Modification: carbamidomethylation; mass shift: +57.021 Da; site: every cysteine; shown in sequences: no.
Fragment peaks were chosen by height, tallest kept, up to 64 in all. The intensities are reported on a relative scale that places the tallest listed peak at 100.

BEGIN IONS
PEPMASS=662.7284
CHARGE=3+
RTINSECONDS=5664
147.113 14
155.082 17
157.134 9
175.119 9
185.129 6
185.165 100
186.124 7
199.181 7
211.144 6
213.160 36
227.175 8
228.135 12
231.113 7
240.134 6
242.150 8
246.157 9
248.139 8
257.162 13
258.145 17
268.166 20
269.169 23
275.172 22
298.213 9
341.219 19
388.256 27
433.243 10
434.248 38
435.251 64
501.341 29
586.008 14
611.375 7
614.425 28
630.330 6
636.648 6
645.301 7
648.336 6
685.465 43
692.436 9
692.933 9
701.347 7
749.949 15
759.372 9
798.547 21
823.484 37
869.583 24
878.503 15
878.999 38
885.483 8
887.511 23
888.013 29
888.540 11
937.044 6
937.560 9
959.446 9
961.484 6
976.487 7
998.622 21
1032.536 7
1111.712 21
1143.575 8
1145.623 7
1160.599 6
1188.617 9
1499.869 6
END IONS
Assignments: 147.113 y1, 157.134 internal AL-CO, 185.129 internal AL, 185.165 a2, 186.124 internal GK, 199.181 internal IL-CO, 213.160 b2, 227.175 internal IL, 228.135 internal VQ, 242.150 internal LQ, 257.162 y2-H2O, 258.145 y2-NH3, 275.172 y2, 298.213 internal LAI, 341.219 b3, 388.256 y3, 501.341 y4, 614.425 y5, 685.465 y6, 692.436 y13++, 692.933 y13++ M+1, 749.949 y14++, 798.547 y7, 823.484 y15++, 869.583 y8, 878.503 y16-H2O++, 878.999 y16-NH3++, 887.511 y16++, 888.013 y16++ M+1, 937.044 y17++, 998.622 y9, 1111.712 y10
Possible identities: {"LVQFDSGKLEALAILLQK": "firm, 99%"}
PTMs: none
Molecular formula: C92H156N22O26
Intensity explained: 65%
Bonds covered: 15 of 17
Order not fixed by the main ion series: S6-K8

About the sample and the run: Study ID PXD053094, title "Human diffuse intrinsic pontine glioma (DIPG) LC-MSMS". The sample is from Homo sapiens. Whole-cell lysates of DIPG cells immunoprecipitated with anti-Flag affinity gel, eluates run on SDS-PAGE, Coomassie-stained bands excised, in-gel digested and analysed by LC-MS/MS on a Q Exactive HF; database search against human UniProt at 1% FDR. The protease here was trypsin. Mass spectrometer Q Exactive HF, fragmentation HCD.